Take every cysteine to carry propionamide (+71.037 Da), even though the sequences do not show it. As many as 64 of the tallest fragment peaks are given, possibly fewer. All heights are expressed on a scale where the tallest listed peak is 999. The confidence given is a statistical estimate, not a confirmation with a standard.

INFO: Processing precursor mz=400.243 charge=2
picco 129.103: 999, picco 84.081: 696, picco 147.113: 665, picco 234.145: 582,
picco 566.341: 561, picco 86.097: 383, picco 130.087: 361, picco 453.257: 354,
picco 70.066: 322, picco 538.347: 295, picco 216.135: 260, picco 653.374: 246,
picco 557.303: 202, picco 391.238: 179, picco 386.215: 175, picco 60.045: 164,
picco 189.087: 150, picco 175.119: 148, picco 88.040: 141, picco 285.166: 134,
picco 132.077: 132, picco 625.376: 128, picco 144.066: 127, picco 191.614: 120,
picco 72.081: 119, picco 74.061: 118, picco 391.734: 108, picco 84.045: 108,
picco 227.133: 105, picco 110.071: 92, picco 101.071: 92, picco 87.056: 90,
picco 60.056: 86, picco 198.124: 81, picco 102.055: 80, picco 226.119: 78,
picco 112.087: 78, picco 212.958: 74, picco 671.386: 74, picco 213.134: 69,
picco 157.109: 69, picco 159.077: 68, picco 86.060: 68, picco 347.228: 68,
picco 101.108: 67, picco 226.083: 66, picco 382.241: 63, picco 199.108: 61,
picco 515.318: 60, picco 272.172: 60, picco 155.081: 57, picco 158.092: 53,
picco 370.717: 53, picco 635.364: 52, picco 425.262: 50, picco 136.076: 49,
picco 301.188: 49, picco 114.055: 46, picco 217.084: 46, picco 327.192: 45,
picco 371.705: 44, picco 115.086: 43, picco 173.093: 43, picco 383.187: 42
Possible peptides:
  RQPALSK, 80%
Precursor neutral mass: 798.471 Da
Peaks accounted for: 147.11 (y1); 234.15 (y2); 347.23 (y3); 515.32 (y5); 285.17 (b2); 453.26 (b4); 227.13 (b4 2+); 566.34 (b5); 653.37 (b6); 327.19 (b6 2+); 129.10 (y1-H2O); 130.09 (y1-NH3); 216.14 (y2-H2O); 635.36 (b6-H2O); 425.26 (a4); 538.35 (a5); 625.38 (a6); 391.24 (parent-H2O 2+); 391.73 (parent-NH3 2+); 198.12 (int QP-CO); 226.12 (int QP); 60.05 (S immonium); 70.07 (P immonium); 84.05 (Q-NH3 immonium); 84.08 (K-NH3 immonium); 86.10 (L/I immonium); 101.07 (Q immonium); 101.11 (K immonium); 112.09 (R-NH3 immonium)

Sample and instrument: The sample under study is from Bos taurus. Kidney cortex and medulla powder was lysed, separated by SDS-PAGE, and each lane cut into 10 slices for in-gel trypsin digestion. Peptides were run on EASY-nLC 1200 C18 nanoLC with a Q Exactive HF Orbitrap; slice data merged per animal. Experimental condition: strain: German Holstein; material: kidney cortex and medulla; medium: total mixed ration, 15% crude protein. Enzymatic digestion was performed using trypsin. Instrument | Q Exactive HF.